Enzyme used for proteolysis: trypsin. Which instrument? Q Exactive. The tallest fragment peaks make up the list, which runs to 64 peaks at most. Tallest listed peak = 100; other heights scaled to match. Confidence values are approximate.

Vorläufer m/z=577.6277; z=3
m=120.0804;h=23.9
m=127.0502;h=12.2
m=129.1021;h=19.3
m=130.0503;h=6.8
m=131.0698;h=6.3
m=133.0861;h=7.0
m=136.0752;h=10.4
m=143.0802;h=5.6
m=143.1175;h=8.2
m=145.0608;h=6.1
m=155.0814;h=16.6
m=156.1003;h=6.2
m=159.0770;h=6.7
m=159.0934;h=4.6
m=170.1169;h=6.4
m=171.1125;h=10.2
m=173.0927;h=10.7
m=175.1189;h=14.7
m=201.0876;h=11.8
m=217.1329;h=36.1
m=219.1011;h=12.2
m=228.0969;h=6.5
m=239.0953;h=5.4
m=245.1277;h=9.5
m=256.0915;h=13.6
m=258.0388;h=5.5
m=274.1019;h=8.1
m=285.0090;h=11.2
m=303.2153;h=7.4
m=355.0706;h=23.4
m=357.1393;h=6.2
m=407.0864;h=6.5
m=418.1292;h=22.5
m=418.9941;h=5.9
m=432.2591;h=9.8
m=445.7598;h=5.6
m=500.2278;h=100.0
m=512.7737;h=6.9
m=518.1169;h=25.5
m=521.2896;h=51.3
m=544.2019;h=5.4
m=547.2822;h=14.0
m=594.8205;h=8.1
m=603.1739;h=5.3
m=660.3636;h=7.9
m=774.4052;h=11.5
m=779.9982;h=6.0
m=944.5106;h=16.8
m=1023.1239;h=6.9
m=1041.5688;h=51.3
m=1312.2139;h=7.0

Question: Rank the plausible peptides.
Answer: GSEATPFPGLNIDEKR
Match probability: 0.99

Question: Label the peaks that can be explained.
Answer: 120.0804 imm(F); 127.0502 b2-H2O; 145.0608 b2; 175.1189 y1; 256.0915 b3-H2O; 274.1019 b3; 303.2153 y2; 432.2591 y3; 512.7737 y9-NH3++; 521.2896 y9++; 547.2822 y4; 594.8205 y10++; 660.3636 y5; 774.4052 y6; 944.5106 y8; 1041.5688 y9